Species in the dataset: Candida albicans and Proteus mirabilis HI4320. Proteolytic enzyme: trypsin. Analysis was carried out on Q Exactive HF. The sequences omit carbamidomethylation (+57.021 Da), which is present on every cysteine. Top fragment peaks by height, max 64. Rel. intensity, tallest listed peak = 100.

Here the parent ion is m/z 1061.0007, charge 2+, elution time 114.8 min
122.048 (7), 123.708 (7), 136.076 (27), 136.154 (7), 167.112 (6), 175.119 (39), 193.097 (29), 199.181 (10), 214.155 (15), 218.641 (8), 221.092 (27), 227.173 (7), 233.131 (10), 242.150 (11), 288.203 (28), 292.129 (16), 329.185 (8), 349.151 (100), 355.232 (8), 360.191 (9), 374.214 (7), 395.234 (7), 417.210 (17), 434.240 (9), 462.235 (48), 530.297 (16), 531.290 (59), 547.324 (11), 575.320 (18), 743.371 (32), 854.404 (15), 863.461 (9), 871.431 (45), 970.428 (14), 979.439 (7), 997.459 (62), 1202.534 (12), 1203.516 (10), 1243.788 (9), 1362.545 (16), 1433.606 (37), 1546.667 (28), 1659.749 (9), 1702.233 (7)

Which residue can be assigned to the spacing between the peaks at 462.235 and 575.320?
The residue mass of leucine or isoleucine (L/I) is 113.084, which matches the gap of 113.085.

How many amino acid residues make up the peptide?
It contains 18 residues.

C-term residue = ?
Arginine (R)

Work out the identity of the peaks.
y1 +R at 175.119 | y2 +I at 288.203 | y4 +NE at 531.290 | y6 +PD at 743.371 | y7 +Q at 871.431 | y10 +SED at 1202.534 | y12 +AC at 1433.606 | y13 +I at 1546.667 | y14 +L at 1659.749 | b2 +GY at 221.092 | b3 +Q at 349.151 | b4 +L at 462.235 | b5 +L at 575.320 | y7-NH3 at 854.404 | a2 at 193.097 | a4 at 434.240 | a5 at 547.324 | QL-CO internal at 214.155 | QL internal at 242.150 | YQ internal at 292.129 | QLL internal at 355.232 | imm Y at 136.076

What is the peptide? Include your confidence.
GYQLLIACSEDQPDNEIR
Posterior probability: 0.99

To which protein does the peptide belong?
Fructose repressor (Catabolite repressor/activator) (LacI-family transcriptional regulator) (fruR, B4F121, Proteus mirabilis), residues 91 to 108.

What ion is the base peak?
For m/z 349.151, the assignment is b3: the first 3 residues (GYQ), charge 1+.